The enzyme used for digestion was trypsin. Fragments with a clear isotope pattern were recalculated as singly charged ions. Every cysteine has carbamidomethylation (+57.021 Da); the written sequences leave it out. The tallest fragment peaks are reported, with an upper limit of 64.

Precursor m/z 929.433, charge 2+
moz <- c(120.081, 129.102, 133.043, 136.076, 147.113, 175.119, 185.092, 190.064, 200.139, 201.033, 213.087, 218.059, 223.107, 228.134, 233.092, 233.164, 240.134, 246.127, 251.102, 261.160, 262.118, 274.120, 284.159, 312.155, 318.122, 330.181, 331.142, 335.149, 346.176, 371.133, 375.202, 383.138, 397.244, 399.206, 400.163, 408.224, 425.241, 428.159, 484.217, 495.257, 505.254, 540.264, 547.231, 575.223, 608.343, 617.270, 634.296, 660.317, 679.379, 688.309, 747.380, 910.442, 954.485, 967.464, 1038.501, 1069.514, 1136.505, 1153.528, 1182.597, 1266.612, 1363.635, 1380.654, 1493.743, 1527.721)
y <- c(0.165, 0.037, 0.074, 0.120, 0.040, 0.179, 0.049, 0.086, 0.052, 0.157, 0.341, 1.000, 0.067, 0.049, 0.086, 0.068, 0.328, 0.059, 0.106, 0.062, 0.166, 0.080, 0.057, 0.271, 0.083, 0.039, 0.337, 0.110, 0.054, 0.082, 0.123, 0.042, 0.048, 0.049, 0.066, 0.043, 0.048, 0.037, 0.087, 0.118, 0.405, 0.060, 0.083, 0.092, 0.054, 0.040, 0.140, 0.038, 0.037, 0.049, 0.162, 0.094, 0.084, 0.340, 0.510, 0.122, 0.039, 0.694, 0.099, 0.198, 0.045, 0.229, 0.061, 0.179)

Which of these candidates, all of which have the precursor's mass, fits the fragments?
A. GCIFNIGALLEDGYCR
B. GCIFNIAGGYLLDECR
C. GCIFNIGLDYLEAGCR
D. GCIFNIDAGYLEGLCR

Result: D, GCIFNIDAGYLEGLCR. Ion matches (b and y): 8 for A, 8 for B, 8 for C and 14 for D.

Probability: 0.99
Assignments:
imm. F: 120.081
imm. C(cam): 133.043
imm. Y: 136.076
y1: 175.119
a2: 190.064
int(NI-CO): 200.139
b2: 218.059
int(NI): 228.134
int(IF-CO): 233.164
int(CI-CO): 246.127
int(IF): 261.160
int(FN): 262.118
int(CI): 274.120
y2-NH3: 318.122
b3: 331.142
y2: 335.149
int(IFN): 375.202
y4: 505.254
b5-NH3: 575.223
y5-NH3: 617.270
y5: 634.296
b6-NH3: 688.309
y6: 747.380
y7: 910.442
y8: 967.464
y9: 1038.501
y10-NH3: 1136.505
y10: 1153.528
y11: 1266.612
y12-NH3: 1363.635
y12: 1380.654
y13: 1527.721